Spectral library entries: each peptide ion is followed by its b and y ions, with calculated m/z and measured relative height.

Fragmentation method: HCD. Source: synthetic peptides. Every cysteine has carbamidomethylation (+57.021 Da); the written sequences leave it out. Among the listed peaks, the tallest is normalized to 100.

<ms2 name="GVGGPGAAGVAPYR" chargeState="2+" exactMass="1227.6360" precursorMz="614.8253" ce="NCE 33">
<mass_to_charge>1072.55 1015.53 958.51 861.46 804.44 733.40 723.38 662.36 605.34 586.31 567.29 536.78 508.27 506.27 496.25 479.76 435.24 368.19 338.18 271.14 214.12 175.12 157.10 136.07</mass_to_charge>
<intensity>27 5 41 34 28 100 5 95 20 3 6 4 10 52 6 76 31 3 4 11 6 24 20 21</intensity>
<ion>"y12" "y11" "y10" "y9" "y8" "y7" "b10" "y6" "y5" "y13^2" "b8" "y12^2" "y11^2" "y4" "b7" "y10^2" "y3" "b5" "y2" "b4" "b3" "y1" "b2" "immonium Y"</ion>
</ms2>

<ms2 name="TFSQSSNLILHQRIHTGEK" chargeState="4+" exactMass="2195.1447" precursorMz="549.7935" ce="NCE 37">
<mass_to_charge>1218.67 1105.59 968.53 866.98 840.47 823.46 779.94 722.92 684.37 666.38 609.84 571.28 553.30 484.77 434.22 333.18 249.12 147.11</mass_to_charge>
<intensity>25 31 43 83 40 39 32 36 15 37 100 36 88 31 56 31 60 86</intensity>
<ion>"y10" "y9" "y8" "y15^2" "y7" "y14^2" "y13^2" "y12^2" "y6" "y11^2" "y10^2" "y5" "y9^2" "y8^2" "y4" "y3" "b2" "y1"</ion>
</ms2>

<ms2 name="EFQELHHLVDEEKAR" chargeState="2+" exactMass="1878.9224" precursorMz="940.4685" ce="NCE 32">
<mass_to_charge>1475.76 1346.72 1248.60 1233.63 1096.57 1034.51 959.52 921.42 846.43 784.36 747.36 738.38 673.86 647.30 632.34 617.32 548.79 534.22 405.18 374.25 175.12</mass_to_charge>
<intensity>11 12 8 63 100 13 70 16 21 21 20 19 10 10 38 31 8 19 10 11 29</intensity>
<ion>"y12" "y11" "b10" "y10" "y9" "b8" "y8" "b7" "y7" "b6" "y6" "y12^2" "y11^2" "b5" "y5" "y10^2" "y9^2" "b4" "b3" "y3" "y1"</ion>
</ms2>

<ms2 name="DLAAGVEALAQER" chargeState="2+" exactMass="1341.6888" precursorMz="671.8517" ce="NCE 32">
<mass_to_charge>1114.59 1043.55 972.51 915.49 911.48 840.45 816.42 727.36 687.38 656.33 616.34 557.80 527.28 522.28 503.26 486.76 458.25 432.22 428.21 408.71 371.19 304.16 300.16 229.12 175.12</mass_to_charge>
<intensity>15 41 73 18 1 1 81 3 43 3 27 1 8 1 40 1 1 16 29 1 15 9 95 100 15</intensity>
<ion>"y11" "y10" "y9" "y8" "b10" "b9" "y7" "b8" "y6" "b7" "y5" "y11^2" "b6" "y10^2" "y4" "y9^2" "y8^2" "y3" "b5" "y7^2" "b4" "y2" "b3" "b2" "y1"</ion>
</ms2>

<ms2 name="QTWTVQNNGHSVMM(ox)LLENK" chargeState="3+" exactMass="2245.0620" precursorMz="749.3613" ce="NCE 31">
<mass_to_charge>1274.62 1080.54 1008.99 915.95 894.44 865.42 815.89 751.86 744.37 742.34 694.84 637.82 616.37 503.28 390.20 261.16 230.11 147.11</mass_to_charge>
<intensity>6 27 25 39 25 53 37 33 46 6 15 5 16 42 45 100 44 45</intensity>
<ion>"y11" "y9" "y17^2" "y16^2" "y7" "y15^2" "y14^2" "y13^2" "b6" "b13^2" "y12^2" "y11^2" "y5" "y4" "y3" "y2" "b2" "y1"</ion>
</ms2>

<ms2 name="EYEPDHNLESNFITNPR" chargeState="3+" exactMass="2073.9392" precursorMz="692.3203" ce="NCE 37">
<mass_to_charge>1328.54 1304.66 1214.50 1190.62 1127.46 1077.53 998.42 948.49 885.34 861.46 827.40 771.29 747.41 721.36 600.35 487.26 386.21 293.11 272.17 175.12</mass_to_charge>
<intensity>4 7 2 8 2 12 2 27 5 14 2 2 30 2 66 100 14 8 25 10</intensity>
<ion>"b11" "y11" "b10" "y10" "b9" "y9" "b8" "y8" "b7" "y7" "y14^2" "b6" "y6" "y12^2" "y5" "y4" "y3" "b2" "y2" "y1"</ion>
</ms2>